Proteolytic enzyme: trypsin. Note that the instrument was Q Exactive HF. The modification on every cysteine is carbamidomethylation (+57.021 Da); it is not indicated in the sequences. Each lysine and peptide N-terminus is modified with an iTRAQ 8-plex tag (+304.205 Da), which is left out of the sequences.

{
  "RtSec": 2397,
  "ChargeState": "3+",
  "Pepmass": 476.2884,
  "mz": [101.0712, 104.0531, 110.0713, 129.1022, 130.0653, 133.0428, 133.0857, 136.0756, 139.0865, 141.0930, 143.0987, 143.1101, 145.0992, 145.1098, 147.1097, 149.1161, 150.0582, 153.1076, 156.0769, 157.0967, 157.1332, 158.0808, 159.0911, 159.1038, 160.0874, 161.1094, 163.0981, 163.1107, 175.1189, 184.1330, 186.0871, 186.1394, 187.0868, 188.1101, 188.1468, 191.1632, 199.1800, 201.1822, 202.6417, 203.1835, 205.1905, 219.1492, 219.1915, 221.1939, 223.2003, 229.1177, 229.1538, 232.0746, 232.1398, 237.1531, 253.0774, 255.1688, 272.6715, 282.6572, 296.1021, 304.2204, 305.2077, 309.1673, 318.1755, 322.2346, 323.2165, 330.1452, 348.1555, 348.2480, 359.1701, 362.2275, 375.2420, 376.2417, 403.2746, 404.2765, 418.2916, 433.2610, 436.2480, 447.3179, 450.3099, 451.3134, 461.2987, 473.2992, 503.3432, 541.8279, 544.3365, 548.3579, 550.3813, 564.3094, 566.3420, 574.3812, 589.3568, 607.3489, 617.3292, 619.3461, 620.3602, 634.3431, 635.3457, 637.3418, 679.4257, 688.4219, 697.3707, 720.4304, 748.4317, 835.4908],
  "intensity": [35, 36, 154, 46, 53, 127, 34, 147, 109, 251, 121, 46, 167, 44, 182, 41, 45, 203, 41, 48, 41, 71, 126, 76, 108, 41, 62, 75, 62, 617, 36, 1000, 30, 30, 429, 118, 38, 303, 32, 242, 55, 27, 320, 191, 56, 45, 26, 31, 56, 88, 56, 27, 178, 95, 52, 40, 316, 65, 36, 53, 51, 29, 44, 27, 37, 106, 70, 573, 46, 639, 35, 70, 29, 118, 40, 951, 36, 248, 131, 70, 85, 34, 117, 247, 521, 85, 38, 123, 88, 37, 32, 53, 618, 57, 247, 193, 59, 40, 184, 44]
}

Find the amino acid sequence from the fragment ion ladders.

Neutral mass 1425.843 Da (precursor m/z 476.2884, 3+).

y ions in order from the C-terminus, measured from water plus a proton (19.018):
y1 451.3134: +432.2956 = K(+304.21)
y2 566.3420: +115.0286 = D
y3 679.4257: +113.0837 = L/I
MH+ minus the last y ion: 747.42 = a stretch that the mass alone does not identify

Stepping through the b ions from the N-terminus, beginning from a proton (1.007):
b1 404.2765: +403.2692 = V with the terminal +304.21
b2 564.3094: +160.0329 = C(+57.02)
b3 635.3457: +71.0363 = A
b4 748.4317: +113.0860 = L/I
From the last b ion up to MH+ less water: 660.41 = a stretch that the mass alone does not identify

The peptide that matches is VCAIIDK, with a calculated mass of 1425.847 Da. These steps cannot tell L from I.

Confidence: 99%
Matched peaks:
133.0428	Imm-C(cam)
404.2765	b1
451.3134	y1
564.3094	b2
566.3420	y2
607.3489	a3
617.3292	b3-H2O
635.3457	b3
679.4257	y3
720.4304	a4
748.4317	b4